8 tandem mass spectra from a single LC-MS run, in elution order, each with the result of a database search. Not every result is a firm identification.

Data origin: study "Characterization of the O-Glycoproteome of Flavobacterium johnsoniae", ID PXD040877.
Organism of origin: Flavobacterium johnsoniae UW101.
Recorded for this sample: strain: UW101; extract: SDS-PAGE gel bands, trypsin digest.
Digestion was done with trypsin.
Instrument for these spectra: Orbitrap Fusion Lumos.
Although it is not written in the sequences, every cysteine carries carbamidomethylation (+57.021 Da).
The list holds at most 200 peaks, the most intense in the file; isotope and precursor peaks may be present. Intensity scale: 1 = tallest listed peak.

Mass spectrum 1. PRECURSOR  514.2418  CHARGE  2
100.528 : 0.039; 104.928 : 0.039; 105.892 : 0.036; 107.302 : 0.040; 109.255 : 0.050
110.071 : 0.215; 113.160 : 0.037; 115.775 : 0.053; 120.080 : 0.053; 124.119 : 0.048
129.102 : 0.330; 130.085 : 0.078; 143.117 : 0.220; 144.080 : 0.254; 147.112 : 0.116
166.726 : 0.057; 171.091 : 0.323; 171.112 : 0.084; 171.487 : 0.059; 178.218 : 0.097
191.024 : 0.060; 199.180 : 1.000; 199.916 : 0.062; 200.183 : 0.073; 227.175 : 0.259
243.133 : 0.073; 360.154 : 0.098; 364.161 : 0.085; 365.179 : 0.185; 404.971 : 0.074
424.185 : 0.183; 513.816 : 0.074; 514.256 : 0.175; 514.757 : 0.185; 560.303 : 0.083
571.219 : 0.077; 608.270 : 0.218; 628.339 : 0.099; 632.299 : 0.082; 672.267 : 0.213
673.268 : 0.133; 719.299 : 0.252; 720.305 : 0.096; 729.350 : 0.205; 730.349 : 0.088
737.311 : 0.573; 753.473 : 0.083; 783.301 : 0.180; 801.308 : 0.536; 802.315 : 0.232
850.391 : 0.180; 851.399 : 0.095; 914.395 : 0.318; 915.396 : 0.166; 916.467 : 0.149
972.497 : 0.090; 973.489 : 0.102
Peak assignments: 129.10 (y1-H2O); 130.09 (y1-NH3); 147.11 (y1); 199.18 (a2); 200.18 (a2 isotope); 227.18 (b2); 424.19 (y4); 571.22 (y5); 608.27 (y6-CH4SO); 672.27 (y6); 673.27 (y6 isotope); 737.31 (y7-CH4SO); 783.30 (y7-H2O); 801.31 (y7); 802.32 (y7 isotope); 850.39 (y8-CH4SO); 851.40 (y8-CH4SO isotope); 914.40 (y8); 915.40 (y8 isotope)
Match: ILETM[+15.9949]GM[+31.9898]GK, 0.85; else something else, 0.15
Bonds covered: 6 of 8 | Measured neutral mass: 1026.469 Da

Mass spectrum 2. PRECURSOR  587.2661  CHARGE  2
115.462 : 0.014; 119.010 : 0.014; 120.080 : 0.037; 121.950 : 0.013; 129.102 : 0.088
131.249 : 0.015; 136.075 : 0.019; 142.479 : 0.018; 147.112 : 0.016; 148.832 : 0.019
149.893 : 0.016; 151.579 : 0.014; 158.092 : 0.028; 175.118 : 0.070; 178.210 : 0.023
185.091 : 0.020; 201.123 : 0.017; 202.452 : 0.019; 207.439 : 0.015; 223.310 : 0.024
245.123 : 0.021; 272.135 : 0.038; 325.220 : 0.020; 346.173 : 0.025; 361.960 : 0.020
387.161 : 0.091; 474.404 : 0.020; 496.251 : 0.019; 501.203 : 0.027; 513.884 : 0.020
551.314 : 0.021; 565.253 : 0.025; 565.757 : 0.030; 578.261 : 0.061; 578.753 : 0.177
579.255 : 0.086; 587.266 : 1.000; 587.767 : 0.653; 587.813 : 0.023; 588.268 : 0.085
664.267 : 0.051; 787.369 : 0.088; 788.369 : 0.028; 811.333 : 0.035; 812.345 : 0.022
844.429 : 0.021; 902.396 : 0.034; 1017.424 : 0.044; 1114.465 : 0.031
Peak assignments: 120.08 (Imm-F); 136.08 (Imm-Y); 158.09 (y1-NH3); 175.12 (y1); 245.12 (y2-NH3); 272.14 (b2); 346.17 (y3-NH3); 387.16 (b3); 501.20 (b4); 578.26 (precursor-H2O²⁺); 578.75 (precursor-NH3²⁺); 579.26 (precursor-NH3²⁺ isotope); 587.27 (precursor²⁺); 587.77 (precursor²⁺ isotope); 588.27 (precursor²⁺ 2nd isotope); 664.27 (b5); 787.37 (y6); 788.37 (y6 isotope); 811.33 (b6); 902.40 (y7); 1017.42 (y8)
Match: RDDNYFTSR, 0.99
Bonds covered: 7 of 8 | Measured neutral mass: 1172.518 Da | Termini: one end was not made by the enzyme

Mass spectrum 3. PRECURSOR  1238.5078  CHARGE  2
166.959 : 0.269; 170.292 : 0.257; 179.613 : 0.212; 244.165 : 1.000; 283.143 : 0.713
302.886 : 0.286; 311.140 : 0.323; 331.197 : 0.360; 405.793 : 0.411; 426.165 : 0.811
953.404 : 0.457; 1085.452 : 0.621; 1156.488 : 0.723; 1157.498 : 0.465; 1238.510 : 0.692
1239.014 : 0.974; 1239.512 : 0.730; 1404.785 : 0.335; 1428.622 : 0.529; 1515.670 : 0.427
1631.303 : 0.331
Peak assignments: 244.17 (y2); 283.14 (a2); 311.14 (b2); 331.20 (y3); 426.17 (b3); 953.40 (y8-NH3); 1085.45 (y9); 1156.49 (y10); 1157.50 (y10 isotope); 1238.51 (precursor²⁺); 1239.01 (precursor²⁺ isotope); 1239.51 (precursor²⁺ 2nd isotope); 1515.67 (y14)
Match: YFDFGDSESGSKADQAM[+31.9898]YNSPK, 0.40; else something else, 0.60
Measured neutral mass: 2475.001 Da

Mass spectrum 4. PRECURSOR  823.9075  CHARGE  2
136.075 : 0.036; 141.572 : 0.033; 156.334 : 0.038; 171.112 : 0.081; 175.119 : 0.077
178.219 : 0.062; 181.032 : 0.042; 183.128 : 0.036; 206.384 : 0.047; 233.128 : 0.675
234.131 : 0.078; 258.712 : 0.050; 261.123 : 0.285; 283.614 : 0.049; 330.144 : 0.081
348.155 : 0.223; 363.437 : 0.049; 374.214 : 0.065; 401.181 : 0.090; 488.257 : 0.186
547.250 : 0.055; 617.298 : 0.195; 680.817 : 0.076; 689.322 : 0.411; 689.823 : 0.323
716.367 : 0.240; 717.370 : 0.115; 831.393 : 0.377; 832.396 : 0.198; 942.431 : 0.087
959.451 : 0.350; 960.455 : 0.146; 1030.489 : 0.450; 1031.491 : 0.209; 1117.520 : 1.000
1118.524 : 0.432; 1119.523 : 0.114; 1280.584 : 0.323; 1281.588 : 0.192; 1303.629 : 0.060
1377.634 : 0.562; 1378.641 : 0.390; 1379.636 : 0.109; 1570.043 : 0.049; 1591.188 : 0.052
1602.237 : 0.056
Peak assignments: 136.08 (Imm-Y); 171.11 (b2); 175.12 (y1); 233.13 (internal-PY-CO); 234.13 (internal-PY-CO isotope); 261.12 (internal-PY); 330.14 (internal-PYS-H2O); 348.16 (internal-PYS); 374.21 (y3); 488.26 (y4); 547.25 (internal-PYSAQ); 617.30 (y5); 689.32 (y12²⁺); 689.82 (y12²⁺ isotope); 716.37 (y6); 717.37 (y6 isotope); 831.39 (y7); 832.40 (y7 isotope); 942.43 (y8-NH3); 959.45 (y8); 960.46 (y8 isotope); 1030.49 (y9); 1031.49 (y9 isotope); 1117.52 (y10); 1118.52 (y10 isotope); 1119.52 (y10 2nd isotope); 1280.58 (y11); 1281.59 (y11 isotope); 1377.63 (y12); 1378.64 (y12 isotope); 1379.64 (y12 2nd isotope)
Match: LGVPYSAQDVENAQR, 0.99
Bonds covered: 12 of 14 | Measured neutral mass: 1645.800 Da | Termini: one end was not made by the enzyme

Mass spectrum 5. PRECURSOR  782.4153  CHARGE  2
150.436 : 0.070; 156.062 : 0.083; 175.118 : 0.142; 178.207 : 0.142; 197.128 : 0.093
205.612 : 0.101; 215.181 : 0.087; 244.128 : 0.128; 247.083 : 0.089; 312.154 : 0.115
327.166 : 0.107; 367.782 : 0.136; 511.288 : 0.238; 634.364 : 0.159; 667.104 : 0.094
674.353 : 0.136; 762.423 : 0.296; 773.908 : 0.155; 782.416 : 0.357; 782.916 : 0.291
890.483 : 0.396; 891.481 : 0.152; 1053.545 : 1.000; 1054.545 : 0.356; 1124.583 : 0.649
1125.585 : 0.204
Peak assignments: 175.12 (y1); 197.13 (b2); 244.13 (internal-DK); 312.15 (b3); 511.29 (b5); 634.36 (y6); 674.35 (b6); 762.42 (y7); 773.91 (precursor-NH3²⁺); 782.42 (precursor²⁺); 782.92 (precursor²⁺ isotope); 890.48 (y8); 891.48 (y8 isotope); 1053.55 (y9); 1054.55 (y9 isotope); 1124.58 (y10); 1125.59 (y10 isotope)
Match: [+26.0157]-LGDKAYQQGAAFIR, 0.90
Bonds covered: 8 of 13 | Measured neutral mass: 1562.816 Da

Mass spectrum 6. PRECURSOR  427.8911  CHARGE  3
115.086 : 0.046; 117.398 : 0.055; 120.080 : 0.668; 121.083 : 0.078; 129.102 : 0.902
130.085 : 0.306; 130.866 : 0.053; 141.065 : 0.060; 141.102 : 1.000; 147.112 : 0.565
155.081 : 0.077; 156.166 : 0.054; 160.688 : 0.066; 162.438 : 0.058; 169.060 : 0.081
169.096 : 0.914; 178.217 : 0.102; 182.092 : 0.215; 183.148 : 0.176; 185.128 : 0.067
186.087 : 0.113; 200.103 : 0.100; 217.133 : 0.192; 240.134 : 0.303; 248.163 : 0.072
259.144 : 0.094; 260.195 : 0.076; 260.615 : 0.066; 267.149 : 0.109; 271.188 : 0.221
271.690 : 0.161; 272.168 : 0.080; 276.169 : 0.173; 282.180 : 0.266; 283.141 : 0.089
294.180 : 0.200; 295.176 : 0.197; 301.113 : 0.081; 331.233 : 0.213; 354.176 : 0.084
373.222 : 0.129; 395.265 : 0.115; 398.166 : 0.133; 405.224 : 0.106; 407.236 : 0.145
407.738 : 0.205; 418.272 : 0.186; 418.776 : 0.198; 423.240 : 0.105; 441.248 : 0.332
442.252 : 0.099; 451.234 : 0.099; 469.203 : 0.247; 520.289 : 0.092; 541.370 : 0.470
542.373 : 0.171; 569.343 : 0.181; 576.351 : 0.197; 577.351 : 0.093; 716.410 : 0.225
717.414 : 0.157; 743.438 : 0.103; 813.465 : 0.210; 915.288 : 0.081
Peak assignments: 120.08 (Imm-F); 121.08 (Imm-F isotope); 129.10 (y1-H2O); 130.09 (y1-NH3); 141.10 (a2); 147.11 (y1); 169.10 (b2); 186.09 (internal-AN); 240.13 (b3); 276.17 (y2-H2O); 294.18 (y2); 301.11 (internal-AND); 354.18 (b4); 373.22 (internal-PFK); 398.17 (internal-ANDP); 407.24 (y6²⁺); 423.24 (y3-H2O); 441.25 (y3); 442.25 (y3 isotope); 469.20 (b5); 520.29 (internal-PFKF); 569.34 (y4); 716.41 (y5); 717.41 (y5 isotope); 813.47 (y6)
Match: [+26.0157]-AAANDPFKFFK, 0.90
Bonds covered: 9 of 10 | Measured neutral mass: 1280.651 Da

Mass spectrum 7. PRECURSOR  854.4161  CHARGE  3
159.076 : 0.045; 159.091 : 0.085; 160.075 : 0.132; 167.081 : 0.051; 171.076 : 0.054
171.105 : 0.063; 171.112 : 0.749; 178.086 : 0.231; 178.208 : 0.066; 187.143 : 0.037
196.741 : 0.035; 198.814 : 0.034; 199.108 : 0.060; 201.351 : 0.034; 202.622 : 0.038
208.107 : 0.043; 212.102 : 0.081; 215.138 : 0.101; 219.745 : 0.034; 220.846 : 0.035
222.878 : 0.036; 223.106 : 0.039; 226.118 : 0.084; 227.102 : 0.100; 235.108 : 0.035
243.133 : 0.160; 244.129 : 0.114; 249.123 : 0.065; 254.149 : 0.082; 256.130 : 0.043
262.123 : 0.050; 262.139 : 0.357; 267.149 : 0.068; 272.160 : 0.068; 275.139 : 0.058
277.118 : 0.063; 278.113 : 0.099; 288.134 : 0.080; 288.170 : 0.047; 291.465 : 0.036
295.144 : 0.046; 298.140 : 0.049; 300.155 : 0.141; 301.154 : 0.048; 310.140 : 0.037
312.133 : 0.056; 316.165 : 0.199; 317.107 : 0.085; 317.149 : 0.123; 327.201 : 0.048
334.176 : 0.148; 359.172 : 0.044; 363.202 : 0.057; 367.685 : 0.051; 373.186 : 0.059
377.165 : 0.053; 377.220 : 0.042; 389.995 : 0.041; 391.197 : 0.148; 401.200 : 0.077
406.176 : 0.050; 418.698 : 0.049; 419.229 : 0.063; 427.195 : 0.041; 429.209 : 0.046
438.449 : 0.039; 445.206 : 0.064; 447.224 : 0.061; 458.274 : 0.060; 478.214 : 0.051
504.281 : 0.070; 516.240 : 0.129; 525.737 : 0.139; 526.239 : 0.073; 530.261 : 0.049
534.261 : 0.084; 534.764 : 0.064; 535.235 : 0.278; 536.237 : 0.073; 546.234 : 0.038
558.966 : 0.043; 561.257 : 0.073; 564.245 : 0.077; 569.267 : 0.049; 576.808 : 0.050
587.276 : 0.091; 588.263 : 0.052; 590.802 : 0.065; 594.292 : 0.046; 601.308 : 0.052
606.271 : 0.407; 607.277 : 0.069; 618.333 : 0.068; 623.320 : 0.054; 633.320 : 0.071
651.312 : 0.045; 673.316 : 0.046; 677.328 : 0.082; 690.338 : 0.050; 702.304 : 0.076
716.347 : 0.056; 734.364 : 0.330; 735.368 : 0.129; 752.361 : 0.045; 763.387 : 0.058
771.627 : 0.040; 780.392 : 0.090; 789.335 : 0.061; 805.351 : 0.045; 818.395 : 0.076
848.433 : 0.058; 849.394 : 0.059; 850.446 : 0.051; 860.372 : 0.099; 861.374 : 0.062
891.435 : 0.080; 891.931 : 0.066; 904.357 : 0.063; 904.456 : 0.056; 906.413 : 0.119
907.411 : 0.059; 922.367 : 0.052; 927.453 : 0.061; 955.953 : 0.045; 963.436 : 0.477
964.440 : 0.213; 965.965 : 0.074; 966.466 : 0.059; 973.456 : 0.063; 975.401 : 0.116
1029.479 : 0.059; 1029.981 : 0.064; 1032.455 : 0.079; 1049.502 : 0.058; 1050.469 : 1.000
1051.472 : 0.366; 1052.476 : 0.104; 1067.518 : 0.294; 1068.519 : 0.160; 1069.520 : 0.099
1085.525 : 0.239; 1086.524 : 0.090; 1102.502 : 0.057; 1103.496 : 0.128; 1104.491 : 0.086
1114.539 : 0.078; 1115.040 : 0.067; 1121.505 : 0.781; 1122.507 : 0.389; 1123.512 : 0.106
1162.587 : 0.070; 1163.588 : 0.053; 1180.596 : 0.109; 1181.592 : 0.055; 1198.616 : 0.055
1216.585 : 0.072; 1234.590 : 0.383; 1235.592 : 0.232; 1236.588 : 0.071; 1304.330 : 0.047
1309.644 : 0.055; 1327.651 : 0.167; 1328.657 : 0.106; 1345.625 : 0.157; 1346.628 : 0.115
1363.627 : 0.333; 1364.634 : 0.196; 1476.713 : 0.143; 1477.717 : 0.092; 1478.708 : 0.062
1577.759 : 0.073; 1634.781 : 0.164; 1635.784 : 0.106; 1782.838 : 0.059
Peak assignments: 159.08 (b2-NH3²⁺); 171.11 (internal-GL); 178.09 (a1); 187.14 (internal-TI-CO); 215.14 (internal-TI); 243.13 (internal-LE); 244.13 (y2-H2O); 249.12 (internal-EF-CO); 254.15 (internal-GTI-H2O); 262.14 (y2); 267.15 (internal-FF-CO); 272.16 (internal-GTI); 277.12 (internal-EF); 295.14 (internal-FF); 300.16 (internal-GLE); 316.17 (b2-H2O); 317.11 (internal-SGGD); 317.15 (b2-NH3); 334.18 (b2); 359.17 (y7-NH3²⁺); 363.20 (a3); 367.69 (y7²⁺); 373.19 (b3-H2O); 377.17 (y3); 391.20 (b3); 401.20 (internal-GTIE); 419.23 (internal-FGTI); 447.22 (internal-GLEF); 478.21 (y4); 504.28 (b4); 525.74 (y11²⁺); 526.24 (y11²⁺ isotope); 534.26 (b9-H2O²⁺); 534.76 (b9-H2O²⁺ isotope); 535.24 (y5); 536.24 (y5 isotope); 561.26 (y12²⁺); 588.26 (y6-H2O); 590.80 (b10-H2O²⁺); 606.27 (y6); 607.28 (y6 isotope); 633.32 (b5); 673.32 (y14-H2O²⁺); 734.36 (y7); 735.37 (y7 isotope); 780.39 (b6); 849.39 (y8); 891.44 (y18²⁺); 891.93 (y18²⁺ isotope); 906.41 (y9); 907.41 (y9 isotope); 927.45 (b7); 955.95 (y19-H2O²⁺); 963.44 (y10); 964.44 (y10 isotope); 1029.48 (y20²⁺); 1029.98 (y20²⁺ isotope); 1032.46 (y11-H2O); 1050.47 (y11); 1051.47 (y11 isotope); 1052.48 (y11 2nd isotope); 1067.52 (b9-H2O); 1068.52 (b9-H2O isotope); 1069.52 (b9-H2O 2nd isotope); 1085.53 (b9); 1086.52 (b9 isotope); 1103.50 (y12-H2O); 1104.49 (y12-H2O isotope); 1114.54 (y22²⁺); 1115.04 (y22²⁺ isotope); 1121.51 (y12); 1122.51 (y12 isotope); 1123.51 (y12 2nd isotope); 1180.60 (b10-H2O); 1181.59 (b10-H2O isotope); 1198.62 (b10); 1216.59 (y13-H2O); 1234.59 (y13); 1235.59 (y13 isotope); 1236.59 (y13 2nd isotope); 1309.64 (b11-H2O); 1327.65 (b11); 1328.66 (b11 isotope); 1345.63 (y14-H2O); 1346.63 (y14-H2O isotope); 1363.63 (y14); 1364.63 (y14 isotope); 1476.71 (y15); 1477.72 (y15 isotope); 1478.71 (y15 2nd isotope); 1577.76 (y16); 1634.78 (y17); 1635.78 (y17 isotope)
Match: [+42.0106]-YKGLEFFGTIELASGGDKAGTDDK, 0.85; else something else, 0.15
Bonds covered: 21 of 23 | Measured neutral mass: 2560.226 Da

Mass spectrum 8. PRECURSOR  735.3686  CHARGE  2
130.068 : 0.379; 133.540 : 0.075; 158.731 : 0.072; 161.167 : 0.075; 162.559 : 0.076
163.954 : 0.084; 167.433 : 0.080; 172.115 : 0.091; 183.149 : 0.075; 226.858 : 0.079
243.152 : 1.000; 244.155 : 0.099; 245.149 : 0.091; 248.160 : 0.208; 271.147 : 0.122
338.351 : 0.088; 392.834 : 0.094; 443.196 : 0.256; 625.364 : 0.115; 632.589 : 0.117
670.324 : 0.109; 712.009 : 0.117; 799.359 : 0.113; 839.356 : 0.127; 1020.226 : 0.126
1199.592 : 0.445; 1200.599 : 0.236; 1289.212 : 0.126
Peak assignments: 243.15 (a2); 244.16 (a2 isotope); 248.16 (y2); 271.15 (b2); 443.20 (b4); 670.32 (b6); 799.36 (b7); 1199.59 (y10); 1200.60 (y10 isotope)
Match: [+26.0157]-LMGDVQEYFITK, 0.35; else something else, 0.65
Measured neutral mass: 1468.723 Da